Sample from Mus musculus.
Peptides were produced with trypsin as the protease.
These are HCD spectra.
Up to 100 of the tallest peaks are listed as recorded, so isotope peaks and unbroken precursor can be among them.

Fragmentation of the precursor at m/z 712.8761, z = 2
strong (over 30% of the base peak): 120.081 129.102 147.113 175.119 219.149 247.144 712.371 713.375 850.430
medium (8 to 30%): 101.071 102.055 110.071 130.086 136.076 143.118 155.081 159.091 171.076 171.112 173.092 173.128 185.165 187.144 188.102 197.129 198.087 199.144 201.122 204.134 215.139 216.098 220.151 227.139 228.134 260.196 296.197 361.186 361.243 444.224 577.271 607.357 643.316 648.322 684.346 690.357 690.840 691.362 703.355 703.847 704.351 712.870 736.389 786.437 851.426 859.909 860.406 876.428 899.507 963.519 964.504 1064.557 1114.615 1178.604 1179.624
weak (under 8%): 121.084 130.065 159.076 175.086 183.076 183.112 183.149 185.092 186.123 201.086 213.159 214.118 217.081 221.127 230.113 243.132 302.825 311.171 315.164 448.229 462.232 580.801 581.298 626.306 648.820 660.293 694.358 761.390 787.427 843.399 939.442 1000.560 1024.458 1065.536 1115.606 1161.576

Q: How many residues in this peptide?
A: It has 12 residues.

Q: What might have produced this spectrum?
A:
- FVNTLNEM(+15.99)VTIK	99%

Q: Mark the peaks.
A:
immonium E	102.055
immonium F	120.081
immonium F iso1	121.084
y1-H2O	129.102
y1-NH3	130.086
y1	147.113
a2	219.149
a2 iso1	220.151
b2	247.144
y2	260.196
internal VNT	315.164
b3	361.186
y3	361.243
b4-H2O	444.224
b4	462.232
y10-H2O++	580.801
y10-NH3++	581.298
precursor++	712.870
y6	736.389
y7-CH4SO	786.437
y7	850.430
y8	963.519
y9-CH4SO	1000.560
y9	1064.557
y10-CH4SO	1114.615
y10-NH3	1161.576
y10	1178.604

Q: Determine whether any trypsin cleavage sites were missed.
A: None.

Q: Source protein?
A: Solute carrier family 15 member 1 (Slc15a1, Q9JIP7), residues 491 to 502; the same sequence is also encoded elsewhere (other genes: 1).